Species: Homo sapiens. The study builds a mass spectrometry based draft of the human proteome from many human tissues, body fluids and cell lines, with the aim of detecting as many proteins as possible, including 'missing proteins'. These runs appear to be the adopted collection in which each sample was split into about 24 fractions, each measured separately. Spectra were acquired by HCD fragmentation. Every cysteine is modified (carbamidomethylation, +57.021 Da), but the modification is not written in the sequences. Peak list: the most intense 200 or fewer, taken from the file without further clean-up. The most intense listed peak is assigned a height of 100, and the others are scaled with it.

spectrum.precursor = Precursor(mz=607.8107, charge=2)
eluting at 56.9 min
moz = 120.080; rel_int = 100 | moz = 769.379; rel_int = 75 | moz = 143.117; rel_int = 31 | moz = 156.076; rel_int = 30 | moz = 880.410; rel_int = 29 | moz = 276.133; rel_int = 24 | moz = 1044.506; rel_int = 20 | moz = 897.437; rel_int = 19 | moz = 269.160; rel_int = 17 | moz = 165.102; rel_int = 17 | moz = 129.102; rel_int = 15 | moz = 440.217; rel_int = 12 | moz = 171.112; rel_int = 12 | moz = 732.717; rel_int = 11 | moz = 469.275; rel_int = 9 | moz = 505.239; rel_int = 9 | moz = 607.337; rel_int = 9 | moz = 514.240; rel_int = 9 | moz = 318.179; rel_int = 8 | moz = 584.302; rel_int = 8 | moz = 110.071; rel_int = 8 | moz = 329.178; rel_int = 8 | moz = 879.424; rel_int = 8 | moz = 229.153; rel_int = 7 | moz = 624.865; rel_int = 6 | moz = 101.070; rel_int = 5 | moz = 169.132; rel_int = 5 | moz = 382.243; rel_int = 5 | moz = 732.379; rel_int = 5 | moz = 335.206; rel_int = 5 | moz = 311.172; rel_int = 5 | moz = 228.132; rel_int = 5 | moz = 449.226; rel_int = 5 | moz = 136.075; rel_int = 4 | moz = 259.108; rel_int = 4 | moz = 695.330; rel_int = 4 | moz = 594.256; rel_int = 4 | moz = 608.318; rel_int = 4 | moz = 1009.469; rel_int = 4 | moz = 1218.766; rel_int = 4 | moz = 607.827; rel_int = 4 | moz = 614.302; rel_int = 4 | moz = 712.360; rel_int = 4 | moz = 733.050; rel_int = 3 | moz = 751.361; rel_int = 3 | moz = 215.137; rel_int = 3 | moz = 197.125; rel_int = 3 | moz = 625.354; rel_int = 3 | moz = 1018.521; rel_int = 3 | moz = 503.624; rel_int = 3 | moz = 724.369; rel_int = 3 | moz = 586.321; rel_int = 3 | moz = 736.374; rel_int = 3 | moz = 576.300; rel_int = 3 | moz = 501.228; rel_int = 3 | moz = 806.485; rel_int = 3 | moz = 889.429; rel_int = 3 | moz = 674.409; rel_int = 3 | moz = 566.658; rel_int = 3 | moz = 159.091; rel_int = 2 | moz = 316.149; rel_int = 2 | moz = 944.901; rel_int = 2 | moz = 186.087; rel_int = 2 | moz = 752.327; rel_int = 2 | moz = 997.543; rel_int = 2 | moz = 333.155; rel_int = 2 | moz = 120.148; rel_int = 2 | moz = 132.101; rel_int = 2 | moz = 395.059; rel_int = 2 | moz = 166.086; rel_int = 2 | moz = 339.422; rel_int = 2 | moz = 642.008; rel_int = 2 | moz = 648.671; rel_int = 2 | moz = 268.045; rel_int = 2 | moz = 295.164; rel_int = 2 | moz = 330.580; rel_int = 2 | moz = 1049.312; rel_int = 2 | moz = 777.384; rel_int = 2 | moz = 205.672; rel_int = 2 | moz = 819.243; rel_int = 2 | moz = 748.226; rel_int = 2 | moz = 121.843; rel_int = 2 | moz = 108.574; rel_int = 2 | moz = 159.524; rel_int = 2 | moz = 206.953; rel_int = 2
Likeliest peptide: GLFQGQN[Deamidated]SLLH
Conf.: 98%
PTMs: deamidation on N7 | Chemical formula: C54H83N15O17 | Theoretical neutral mass: 1213.6091 Da | Mass error: -1.9 ppm | Cleavages seen: 9 of 10 | Protein match: Isochorismatase domain-containing protein 2 (ISOC2, Q96AB3) | Location: 195-205 | Organism: Homo sapiens | Order not shown by the fragments: G1-L2
Peak labels: Imm-Q (101.070) | Imm-H (110.071) | Imm-F (120.080) | a2 (143.117) | y1 (156.076) | b2 (171.112) | int QG (186.087) | y2 (269.160) | int FQ (276.133) | int N[Deamidated]SL (316.149) | b3 (318.179) | int FQG (333.155) | y3 (382.243) | y8-H2O 2+ (440.217) | y8 2+ (449.226) | y4 (469.275) | y9-NH3 2+ (514.240) | y5 (584.302) | y6-NH3 (695.330) | y6 (712.360) | y7 (769.379) | y8-H2O (879.424) | y8-NH3 (880.410) | y8 (897.437) | y9 (1044.506)